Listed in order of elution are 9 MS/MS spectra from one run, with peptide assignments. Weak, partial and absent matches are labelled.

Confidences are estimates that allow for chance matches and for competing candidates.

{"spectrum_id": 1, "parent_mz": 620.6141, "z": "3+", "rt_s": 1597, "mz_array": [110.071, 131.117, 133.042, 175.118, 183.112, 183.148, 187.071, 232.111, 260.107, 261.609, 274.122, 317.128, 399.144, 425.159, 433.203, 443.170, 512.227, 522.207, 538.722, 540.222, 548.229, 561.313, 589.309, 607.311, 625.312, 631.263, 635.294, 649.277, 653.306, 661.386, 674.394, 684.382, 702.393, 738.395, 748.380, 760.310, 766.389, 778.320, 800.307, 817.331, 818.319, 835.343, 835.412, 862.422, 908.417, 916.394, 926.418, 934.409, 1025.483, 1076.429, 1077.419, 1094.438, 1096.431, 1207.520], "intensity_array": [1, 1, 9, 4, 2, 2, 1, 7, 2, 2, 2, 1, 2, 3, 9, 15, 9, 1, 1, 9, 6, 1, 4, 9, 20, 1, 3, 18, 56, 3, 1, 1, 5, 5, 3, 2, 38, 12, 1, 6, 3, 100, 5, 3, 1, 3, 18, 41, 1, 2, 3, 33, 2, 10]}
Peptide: HGM[Oxidation]TPIIC[Carbamidomethyl]VGETDEER, probability 0.99
Stretches of unproven order: H1-T4
Fragment annotation: [(110.07, "imm. H"), (133.04, "imm. C(cam)"), (175.12, "y1"), (187.07, "int(GE)"), (232.11, "int(C[Carbamidomethyl]V-CO)"), (260.11, "int(C[Carbamidomethyl]V)"), (261.61, "b5-H2O^2+"), (274.12, "int(IC[Carbamidomethyl])"), (317.13, "int(C[Carbamidomethyl]VG)"), (425.16, "b4-H2O"), (433.20, "y3"), (443.17, "b4"), (512.23, "a5"), (522.21, "b5-H2O"), (538.72, "y9-H2O^2+"), (540.22, "b5"), (548.23, "y4"), (589.31, "b6-CH4SO"), (625.31, "a6"), (631.26, "y5-H2O"), (635.29, "b6-H2O"), (649.28, "y5"), (653.31, "b6"), (702.39, "b7-CH4SO"), (738.40, "a7"), (748.38, "b7-H2O"), (760.31, "y6-H2O"), (766.39, "b7"), (778.32, "y6"), (817.33, "y7-H2O"), (818.32, "y7-NH3"), (835.34, "y7"), (862.42, "b8-CH4SO"), (908.42, "b8-H2O"), (916.39, "y8-H2O"), (926.42, "b8"), (934.41, "y8"), (1025.48, "b9"), (1076.43, "y9-H2O"), (1077.42, "y9-NH3"), (1094.44, "y9"), (1207.52, "y10")]

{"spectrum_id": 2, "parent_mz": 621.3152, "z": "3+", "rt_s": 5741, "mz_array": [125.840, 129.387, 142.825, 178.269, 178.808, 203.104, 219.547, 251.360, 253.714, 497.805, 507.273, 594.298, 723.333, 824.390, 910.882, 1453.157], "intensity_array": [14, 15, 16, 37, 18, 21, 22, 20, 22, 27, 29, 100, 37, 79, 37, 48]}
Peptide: GNPTVEVEVLTESGAFGR, probability 0.60
Fragment annotation: [(507.27, "y5"), (594.30, "y6"), (723.33, "y7"), (824.39, "y8")]

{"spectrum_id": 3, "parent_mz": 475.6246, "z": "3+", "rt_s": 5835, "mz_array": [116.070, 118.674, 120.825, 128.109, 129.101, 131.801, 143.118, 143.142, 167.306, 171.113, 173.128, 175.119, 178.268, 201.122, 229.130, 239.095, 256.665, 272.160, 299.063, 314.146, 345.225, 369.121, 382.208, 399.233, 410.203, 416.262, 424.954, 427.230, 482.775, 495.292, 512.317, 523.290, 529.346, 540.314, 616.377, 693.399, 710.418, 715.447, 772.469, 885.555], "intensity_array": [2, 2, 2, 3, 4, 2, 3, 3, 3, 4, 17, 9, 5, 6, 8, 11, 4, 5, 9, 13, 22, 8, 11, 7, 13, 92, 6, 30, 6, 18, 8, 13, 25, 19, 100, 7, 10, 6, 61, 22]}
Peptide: LGANAILGVSIAVAR, probability 0.99
Stretches of unproven order: L1-G2, A3-A5, V13-A14
Fragment annotation: [(143.12, "a2"), (171.11, "b2"), (173.13, "int(SI-CO)"), (175.12, "y1"), (201.12, "int(SI)"), (229.13, "y2-NH3"), (256.67, "y5-NH3^2+"), (272.16, "int(SIA)"), (314.15, "int(GANA)"), (345.23, "y3"), (399.23, "y4-NH3"), (410.20, "b5-NH3"), (416.26, "y4"), (427.23, "b5"), (512.32, "y5-NH3"), (523.29, "b6-NH3"), (529.35, "y5"), (540.31, "b6"), (616.38, "y6"), (693.40, "b8-NH3"), (710.42, "b8"), (715.45, "y7"), (772.47, "y8"), (885.56, "y9")]

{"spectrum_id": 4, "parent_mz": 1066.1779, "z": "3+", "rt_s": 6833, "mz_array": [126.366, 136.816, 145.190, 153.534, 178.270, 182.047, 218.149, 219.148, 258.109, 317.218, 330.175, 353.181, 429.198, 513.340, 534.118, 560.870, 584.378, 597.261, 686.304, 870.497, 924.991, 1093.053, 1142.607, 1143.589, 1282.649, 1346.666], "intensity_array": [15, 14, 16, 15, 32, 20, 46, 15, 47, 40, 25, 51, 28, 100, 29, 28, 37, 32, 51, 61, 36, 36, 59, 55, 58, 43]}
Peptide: EQIEDAIQGADM[Oxidation]VFVTSGM[Oxidation]GGGTGTGAAPVVAK, probability 0.90
Stretches of unproven order: E1-Q2, I3-A6, I7-S17, G18-M19, G20-T23, G24-A27, P29-V30, A32-K33
Fragment annotation: [(218.15, "y2"), (258.11, "b2"), (317.22, "y3"), (353.18, "b3-H2O"), (429.20, "int(IEDA)"), (513.34, "y5"), (584.38, "y6"), (597.26, "b5-H2O"), (686.30, "b6"), (870.50, "y10"), (1142.61, "y14"), (1282.65, "y28-H2O^2+"), (1346.67, "y16")]

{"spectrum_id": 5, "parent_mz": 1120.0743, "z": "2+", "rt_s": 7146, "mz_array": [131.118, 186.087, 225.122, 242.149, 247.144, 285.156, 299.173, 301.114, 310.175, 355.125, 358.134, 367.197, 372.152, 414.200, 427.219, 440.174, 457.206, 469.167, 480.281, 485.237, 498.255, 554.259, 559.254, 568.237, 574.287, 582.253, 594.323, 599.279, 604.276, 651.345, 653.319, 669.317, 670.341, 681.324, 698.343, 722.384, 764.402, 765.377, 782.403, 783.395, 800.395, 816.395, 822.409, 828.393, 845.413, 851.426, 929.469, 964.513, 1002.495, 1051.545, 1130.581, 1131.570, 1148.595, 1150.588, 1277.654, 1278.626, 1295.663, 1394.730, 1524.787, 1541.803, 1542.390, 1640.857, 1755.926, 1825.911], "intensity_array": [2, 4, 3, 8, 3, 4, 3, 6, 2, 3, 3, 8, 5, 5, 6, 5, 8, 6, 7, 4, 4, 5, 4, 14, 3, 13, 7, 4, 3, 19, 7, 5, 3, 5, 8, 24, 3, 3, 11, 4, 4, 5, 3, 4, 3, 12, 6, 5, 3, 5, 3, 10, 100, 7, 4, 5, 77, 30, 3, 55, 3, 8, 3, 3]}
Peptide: LQGDANVFVFPSLEAGNIGYK, probability 0.90; or IQGDANVFVFPSLEAGNIGYK, probability 0.05
Source protein: Phosphate acetyltransferase (pta, P65862); Stretches of unproven order: L1-Q2, Y20-K21
Fragment annotation, taking the likeliest candidate: [(186.09, "int(QG)"), (225.12, "b2-NH3"), (242.15, "b2"), (247.14, "int(VF)"), (285.16, "int(ANV)"), (299.17, "b3"), (301.11, "int(QGD)"), (310.18, "y2"), (358.13, "int(GDAN)"), (367.20, "y3"), (372.15, "int(QGDA)"), (414.20, "b4"), (427.22, "int(PSLE)"), (480.28, "y4"), (485.24, "b5"), (498.26, "int(PSLEA)"), (582.25, "b6-NH3"), (594.32, "y5"), (599.28, "b6"), (651.35, "y6"), (681.32, "b7-NH3"), (698.34, "b7"), (722.38, "y7"), (828.39, "b8-NH3"), (845.41, "b8"), (851.43, "y8"), (964.51, "y9"), (1051.55, "y10"), (1130.58, "y11-H2O"), (1131.57, "y11-NH3"), (1148.60, "y11"), (1277.65, "y12-H2O"), (1278.63, "y12-NH3"), (1295.66, "y12"), (1394.73, "y13"), (1524.79, "y14-NH3"), (1541.80, "y14"), (1640.86, "y15")]

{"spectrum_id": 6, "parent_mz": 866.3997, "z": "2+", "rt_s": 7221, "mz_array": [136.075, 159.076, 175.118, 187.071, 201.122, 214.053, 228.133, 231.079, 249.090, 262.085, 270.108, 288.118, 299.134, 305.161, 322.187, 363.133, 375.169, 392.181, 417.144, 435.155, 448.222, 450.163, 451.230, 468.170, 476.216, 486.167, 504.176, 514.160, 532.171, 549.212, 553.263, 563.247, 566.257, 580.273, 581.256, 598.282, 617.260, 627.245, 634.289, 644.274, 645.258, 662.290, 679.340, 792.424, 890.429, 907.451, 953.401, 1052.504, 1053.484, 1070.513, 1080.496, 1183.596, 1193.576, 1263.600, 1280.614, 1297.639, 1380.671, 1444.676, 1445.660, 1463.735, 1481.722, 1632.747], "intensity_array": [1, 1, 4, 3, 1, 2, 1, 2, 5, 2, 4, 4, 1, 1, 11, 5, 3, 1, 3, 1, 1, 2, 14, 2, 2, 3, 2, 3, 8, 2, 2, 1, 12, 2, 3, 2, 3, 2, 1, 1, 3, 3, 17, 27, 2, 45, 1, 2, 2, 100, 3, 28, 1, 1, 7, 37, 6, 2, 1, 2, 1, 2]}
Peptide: GETM[Oxidation]NLYDIIDEFR, probability 0.99
Source protein: Probable DNA-directed RNA polymerase subunit delta (rpoE, P66714); Stretches of unproven order: G1-E2
Fragment annotation: [(136.08, "imm. Y"), (159.08, "a2"), (175.12, "y1"), (187.07, "b2"), (228.13, "int(NL)"), (231.08, "int(TM[Oxidation]-H2O)"), (249.09, "int(TM[Oxidation])"), (262.09, "int(M[Oxidation]N)"), (270.11, "b3-H2O"), (288.12, "b3"), (305.16, "y2-NH3"), (322.19, "y2"), (363.13, "int(TM[Oxidation]N)"), (375.17, "int(M[Oxidation]NL)"), (392.18, "int(LYD)"), (417.14, "b4-H2O"), (435.16, "b4"), (451.23, "y3"), (476.22, "int(TM[Oxidation]NL)"), (532.17, "b5-NH3"), (566.26, "y4"), (598.28, "b6-CH4SO"), (644.27, "b6-H2O"), (645.26, "b6-NH3"), (679.34, "y5"), (792.42, "y6"), (890.43, "y7-NH3"), (907.45, "y7"), (1052.50, "y8-H2O"), (1053.48, "y8-NH3"), (1070.51, "y8"), (1183.60, "y9"), (1280.61, "y10-NH3"), (1297.64, "y10"), (1380.67, "y11-CH4SO"), (1444.68, "y11"), (1481.72, "y12-CH4SO")]

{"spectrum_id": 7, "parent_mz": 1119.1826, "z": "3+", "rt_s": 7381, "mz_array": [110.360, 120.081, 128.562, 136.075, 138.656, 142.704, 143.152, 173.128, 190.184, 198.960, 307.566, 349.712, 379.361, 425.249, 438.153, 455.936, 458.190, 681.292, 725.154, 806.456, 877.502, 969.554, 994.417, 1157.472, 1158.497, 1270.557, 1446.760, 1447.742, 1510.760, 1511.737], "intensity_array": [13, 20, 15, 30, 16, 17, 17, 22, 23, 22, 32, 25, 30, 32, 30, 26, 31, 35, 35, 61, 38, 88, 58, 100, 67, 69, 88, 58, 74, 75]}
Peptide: LFGANVILSQSGYTGEDGFEIYC[Carbamidomethyl]NIDDTEK, probability 0.60
Fragment annotation: [(120.08, "imm. F"), (136.08, "imm. Y"), (458.19, "int(NIDD)"), (994.42, "y8"), (1157.47, "y9"), (1270.56, "y10")]

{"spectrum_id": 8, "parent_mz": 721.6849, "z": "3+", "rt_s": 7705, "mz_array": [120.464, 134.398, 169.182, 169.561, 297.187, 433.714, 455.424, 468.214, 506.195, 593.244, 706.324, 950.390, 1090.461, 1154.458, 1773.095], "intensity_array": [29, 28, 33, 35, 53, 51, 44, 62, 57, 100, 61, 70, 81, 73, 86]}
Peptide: ELQDIIAILGM[Oxidation]DELSDEDK, probability 0.60
Fragment annotation: [(468.21, "b4-H2O"), (593.24, "y5"), (706.32, "y6"), (950.39, "y8"), (1154.46, "y10")]

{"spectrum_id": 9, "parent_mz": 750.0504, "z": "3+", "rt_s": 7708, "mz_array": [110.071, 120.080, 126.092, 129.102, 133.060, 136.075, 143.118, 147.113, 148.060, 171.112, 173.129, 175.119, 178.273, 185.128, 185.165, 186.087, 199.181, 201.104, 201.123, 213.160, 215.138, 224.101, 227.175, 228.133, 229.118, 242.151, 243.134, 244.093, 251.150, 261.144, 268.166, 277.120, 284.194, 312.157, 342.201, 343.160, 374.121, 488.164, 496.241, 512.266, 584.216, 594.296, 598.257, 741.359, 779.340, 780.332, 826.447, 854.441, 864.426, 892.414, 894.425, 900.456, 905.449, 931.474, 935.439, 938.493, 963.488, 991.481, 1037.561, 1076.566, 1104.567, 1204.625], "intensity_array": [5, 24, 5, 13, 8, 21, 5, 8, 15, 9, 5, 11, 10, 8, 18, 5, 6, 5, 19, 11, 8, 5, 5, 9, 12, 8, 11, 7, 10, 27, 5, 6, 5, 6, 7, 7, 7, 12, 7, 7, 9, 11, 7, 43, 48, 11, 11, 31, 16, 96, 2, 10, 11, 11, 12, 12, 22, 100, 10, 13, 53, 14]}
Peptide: RDNETYLVLNEEDILAVIE, probability 0.90
Stretches of unproven order: R1-L7, N10-V17
Fragment annotation: [(136.08, "imm. Y"), (143.12, "int(AV-CO)"), (148.06, "y1"), (171.11, "int(AV)"), (185.13, "int(LA)"), (185.17, "int(LV-CO)"), (199.18, "int(IL-CO)"), (201.12, "int(DI-CO)"), (213.16, "int(LV)"), (227.18, "int(IL)"), (228.13, "int(LN)"), (229.12, "int(DI)"), (243.13, "y2-H2O"), (244.09, "int(NE)"), (261.14, "y2"), (284.19, "int(LAV)"), (342.20, "y3-H2O"), (374.12, "int(EED)"), (488.16, "int(NEED)"), (496.24, "b8^2+"), (598.26, "b5-H2O"), (864.43, "a7"), (892.41, "b7"), (963.49, "a8"), (991.48, "b8"), (1076.57, "a9"), (1104.57, "b9")]

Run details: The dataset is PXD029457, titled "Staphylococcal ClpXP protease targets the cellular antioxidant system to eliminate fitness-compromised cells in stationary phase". Sample organism: Staphylococcus aureus. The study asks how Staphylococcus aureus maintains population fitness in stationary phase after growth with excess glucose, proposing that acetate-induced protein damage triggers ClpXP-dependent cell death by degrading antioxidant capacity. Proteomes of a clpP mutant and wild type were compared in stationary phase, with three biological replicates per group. Peptides were produced with trypsin as the protease. Tandem mass spectra were obtained on Orbitrap Fusion Lumos.